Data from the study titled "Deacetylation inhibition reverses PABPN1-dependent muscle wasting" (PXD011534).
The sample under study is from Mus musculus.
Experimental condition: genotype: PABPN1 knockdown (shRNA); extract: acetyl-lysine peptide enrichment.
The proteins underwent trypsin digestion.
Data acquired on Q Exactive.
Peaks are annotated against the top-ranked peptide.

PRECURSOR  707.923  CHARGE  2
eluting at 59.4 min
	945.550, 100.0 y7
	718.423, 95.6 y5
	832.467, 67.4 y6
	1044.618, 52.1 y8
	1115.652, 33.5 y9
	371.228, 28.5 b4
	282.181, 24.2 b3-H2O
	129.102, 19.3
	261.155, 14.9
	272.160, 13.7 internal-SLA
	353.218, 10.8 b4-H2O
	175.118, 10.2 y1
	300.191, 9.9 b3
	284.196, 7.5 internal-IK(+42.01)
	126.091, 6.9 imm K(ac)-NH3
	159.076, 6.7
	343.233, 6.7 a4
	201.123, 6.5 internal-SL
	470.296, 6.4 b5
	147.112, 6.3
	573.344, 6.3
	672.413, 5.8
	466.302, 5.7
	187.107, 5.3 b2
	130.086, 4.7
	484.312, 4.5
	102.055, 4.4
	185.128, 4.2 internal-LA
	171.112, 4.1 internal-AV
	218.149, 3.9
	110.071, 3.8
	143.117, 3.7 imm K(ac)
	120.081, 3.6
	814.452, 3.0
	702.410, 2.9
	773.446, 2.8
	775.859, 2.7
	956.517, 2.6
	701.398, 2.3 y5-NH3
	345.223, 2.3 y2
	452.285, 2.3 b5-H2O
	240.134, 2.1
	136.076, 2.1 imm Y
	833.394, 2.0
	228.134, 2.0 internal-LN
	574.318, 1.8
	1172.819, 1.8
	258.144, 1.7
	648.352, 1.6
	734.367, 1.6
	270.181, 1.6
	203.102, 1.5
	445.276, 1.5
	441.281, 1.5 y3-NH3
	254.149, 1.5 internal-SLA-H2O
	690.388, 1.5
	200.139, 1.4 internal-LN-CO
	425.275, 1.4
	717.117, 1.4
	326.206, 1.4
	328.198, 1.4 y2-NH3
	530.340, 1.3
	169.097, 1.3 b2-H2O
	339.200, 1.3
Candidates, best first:
* VSLAVLNPYIK(+42.01)R - 99%
Mods: acetylation on K11
Theoretical neutral mass: 1413.8344 Da
Precursor neutral mass: 1413.831 Da